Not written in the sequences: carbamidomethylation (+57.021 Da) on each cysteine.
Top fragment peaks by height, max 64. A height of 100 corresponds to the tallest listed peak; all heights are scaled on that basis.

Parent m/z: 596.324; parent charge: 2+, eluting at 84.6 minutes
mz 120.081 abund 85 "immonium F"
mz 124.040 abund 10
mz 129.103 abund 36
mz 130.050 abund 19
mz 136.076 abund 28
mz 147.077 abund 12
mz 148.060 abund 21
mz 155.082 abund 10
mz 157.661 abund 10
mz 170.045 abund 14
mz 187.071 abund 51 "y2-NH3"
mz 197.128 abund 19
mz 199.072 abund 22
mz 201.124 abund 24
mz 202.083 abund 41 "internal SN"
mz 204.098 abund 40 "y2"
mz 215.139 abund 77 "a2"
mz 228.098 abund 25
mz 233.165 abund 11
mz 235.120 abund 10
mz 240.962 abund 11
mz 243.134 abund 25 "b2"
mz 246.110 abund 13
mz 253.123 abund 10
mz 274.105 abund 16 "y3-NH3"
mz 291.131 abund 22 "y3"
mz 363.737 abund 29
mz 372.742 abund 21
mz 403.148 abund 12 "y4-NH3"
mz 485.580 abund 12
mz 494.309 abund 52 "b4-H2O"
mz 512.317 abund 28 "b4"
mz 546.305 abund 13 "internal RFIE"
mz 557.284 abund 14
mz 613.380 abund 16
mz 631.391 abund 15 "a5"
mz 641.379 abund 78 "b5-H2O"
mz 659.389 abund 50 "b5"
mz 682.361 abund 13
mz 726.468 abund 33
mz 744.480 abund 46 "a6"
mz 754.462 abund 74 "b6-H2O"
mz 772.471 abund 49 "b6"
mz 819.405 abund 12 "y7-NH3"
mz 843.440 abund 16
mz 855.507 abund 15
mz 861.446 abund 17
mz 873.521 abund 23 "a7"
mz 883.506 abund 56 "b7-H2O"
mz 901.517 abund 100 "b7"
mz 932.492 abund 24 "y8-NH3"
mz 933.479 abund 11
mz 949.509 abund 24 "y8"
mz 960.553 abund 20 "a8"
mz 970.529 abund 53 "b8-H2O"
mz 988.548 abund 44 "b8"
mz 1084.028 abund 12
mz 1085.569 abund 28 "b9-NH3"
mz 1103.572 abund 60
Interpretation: ELLRFIESNA [99%]
Formula: C53H86N14O17
Monoisotopic mass: 1190.6295 Da
Cleavages seen: 6 of 9
Neutral mass: 1190.633 Da
Specificity: one end was not made by the enzyme
Order not fixed by the main ion series: E1-L2, L3-R4, N9-A10

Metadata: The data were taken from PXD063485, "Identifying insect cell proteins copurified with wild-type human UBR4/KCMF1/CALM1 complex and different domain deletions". The sample material stems from Trichoplusia ni. Sample details: strain: High Five cells; material: purified recombinant human UBR4/KCMF1/CALM1 complex with copurified insect proteins; extract: HisTrap affinity and size-exclusion purification. Protease: Asp-N. Acquired on Orbitrap Exploris 480 with HCD.